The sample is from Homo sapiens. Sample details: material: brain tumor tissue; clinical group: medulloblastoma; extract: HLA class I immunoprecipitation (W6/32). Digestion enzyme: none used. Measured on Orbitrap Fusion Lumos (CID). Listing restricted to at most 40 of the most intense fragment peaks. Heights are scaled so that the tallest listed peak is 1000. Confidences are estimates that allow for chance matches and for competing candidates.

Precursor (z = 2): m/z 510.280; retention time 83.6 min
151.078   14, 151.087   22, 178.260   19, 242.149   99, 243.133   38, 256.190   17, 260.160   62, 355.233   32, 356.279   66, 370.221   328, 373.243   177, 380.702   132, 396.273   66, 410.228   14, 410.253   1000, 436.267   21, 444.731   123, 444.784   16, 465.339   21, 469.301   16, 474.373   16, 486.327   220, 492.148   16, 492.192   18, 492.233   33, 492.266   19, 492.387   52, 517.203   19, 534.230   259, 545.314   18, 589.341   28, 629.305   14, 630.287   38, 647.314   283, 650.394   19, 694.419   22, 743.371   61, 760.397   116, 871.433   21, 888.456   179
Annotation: y2 260.160; y3 373.243; y4 486.327; b5 534.230; b6 647.314; b7 760.397; b8 888.456; y2-H2O 242.149; y2-NH3 243.133; y3-H2O 355.233; y4-NH3 469.301; b5-NH3 517.203; b6-H2O 629.305; b6-NH3 630.287; b7-NH3 743.371; b8-NH3 871.433
Possible peptides:
- NQSGFILQL (prob. 70%)
- NYQQLLGAL (prob. 20%)
- GFQNSLLQI (prob. 10%)
More than one sequence is compatible with the scan.
Measured neutral mass: 1018.545 Da